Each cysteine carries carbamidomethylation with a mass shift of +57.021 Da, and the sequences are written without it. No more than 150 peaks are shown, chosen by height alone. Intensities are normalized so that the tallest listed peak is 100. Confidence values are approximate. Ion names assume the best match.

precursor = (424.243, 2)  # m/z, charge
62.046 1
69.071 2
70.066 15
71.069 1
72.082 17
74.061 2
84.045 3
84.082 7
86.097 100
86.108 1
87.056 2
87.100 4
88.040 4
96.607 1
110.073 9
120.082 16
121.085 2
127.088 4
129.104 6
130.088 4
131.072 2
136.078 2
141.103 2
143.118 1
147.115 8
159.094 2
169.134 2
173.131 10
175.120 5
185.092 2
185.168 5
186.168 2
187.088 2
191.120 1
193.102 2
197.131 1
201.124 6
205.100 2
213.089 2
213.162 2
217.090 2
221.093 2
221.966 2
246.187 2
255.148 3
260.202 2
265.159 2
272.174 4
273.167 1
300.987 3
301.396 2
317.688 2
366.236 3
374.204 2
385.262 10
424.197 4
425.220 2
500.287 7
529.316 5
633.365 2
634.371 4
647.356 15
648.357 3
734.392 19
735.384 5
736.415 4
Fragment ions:
ion	m/z
y1+ +R	175.120
y2+ +P	272.174
y3+ +L	385.262
y4+ +D	500.287
y5+ +F	647.356
y6+ +S	734.392
b2+ +IS	201.124
y2-NH3+	255.148
a2+	173.131
imm P	70.066
imm L/I	86.097
imm D	88.040
imm F	120.082
imm P isotope	71.069
imm L/I isotope	87.100
imm F isotope	121.085
y5+ isotope	648.357
Proposed peptide: ISFDLPR - 99%
Calculated mass: 846.4600 Da; Explained intensity: 60%; Species: Homo sapiens; Order taken from the database: none

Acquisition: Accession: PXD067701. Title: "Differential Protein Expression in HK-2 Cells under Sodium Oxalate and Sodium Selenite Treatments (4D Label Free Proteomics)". Sample origin: Homo sapiens. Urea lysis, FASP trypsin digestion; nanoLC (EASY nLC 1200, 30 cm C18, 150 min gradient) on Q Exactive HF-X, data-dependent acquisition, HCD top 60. The sample: strain: HK-2; material: cells. Digestion protease: trypsin. Fragmented using HCD.